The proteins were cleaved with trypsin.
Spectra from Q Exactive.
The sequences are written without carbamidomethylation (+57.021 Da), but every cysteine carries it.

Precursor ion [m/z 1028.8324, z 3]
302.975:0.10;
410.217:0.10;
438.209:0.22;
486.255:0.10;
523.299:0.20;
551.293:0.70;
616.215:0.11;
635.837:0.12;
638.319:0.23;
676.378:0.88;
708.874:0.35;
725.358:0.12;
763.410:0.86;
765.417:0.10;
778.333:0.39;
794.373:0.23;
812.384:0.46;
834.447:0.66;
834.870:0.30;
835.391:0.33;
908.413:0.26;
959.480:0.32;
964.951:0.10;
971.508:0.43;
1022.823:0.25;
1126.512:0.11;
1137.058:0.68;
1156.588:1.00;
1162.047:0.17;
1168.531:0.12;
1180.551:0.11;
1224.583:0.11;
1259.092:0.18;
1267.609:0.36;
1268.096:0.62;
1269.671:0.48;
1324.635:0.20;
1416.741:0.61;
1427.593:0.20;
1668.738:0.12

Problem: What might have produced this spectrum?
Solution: GKDHLSSSPGSDSGDQIFIQGHASPGIYAR
Reliability: 0.98

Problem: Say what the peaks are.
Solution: 1156.59 (y11) | 676.38 (y6) | 763.41 (y7) | 551.29 (b5) | 1137.06 (y22^2) | 834.45 (y8) | 1416.74 (y13) | 1269.67 (y12) | 812.38 (b8) | 971.51 (y9) | 778.33 (b16^2) | 1267.61 (y25^2) | 708.87 (y13^2) | 834.87 (b17^2) | 908.41 (b18^2) | 1022.82 (prec-H2O^3) | 638.32 (b6) | 794.37 (b8-H2O) | 438.21 (b4) | 1427.59 (b15) | 523.30 (a5) | 1259.09 (y25-NH3^2) | 725.36 (b7) | 1668.74 (b17) | 1168.53 (b12) | 1180.55 (y23^2) | 410.22 (a4) | 964.95 (b19^2) | 765.42 (y14^2) | 486.26 (y9^2)

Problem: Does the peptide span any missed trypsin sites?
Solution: 1, namely after K2.

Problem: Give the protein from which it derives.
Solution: Pyruvate dehydrogenase E1 component (aceE, Q0RFQ0), residues 141 to 170.

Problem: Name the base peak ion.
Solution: That's y11 at m/z 1156.588, in other words the last 11 residues (QGHASPGIYAR), charge 1+.

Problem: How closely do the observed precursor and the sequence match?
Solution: The theoretical value, m/z 1028.8305, yields a relative error of +1.8 ppm.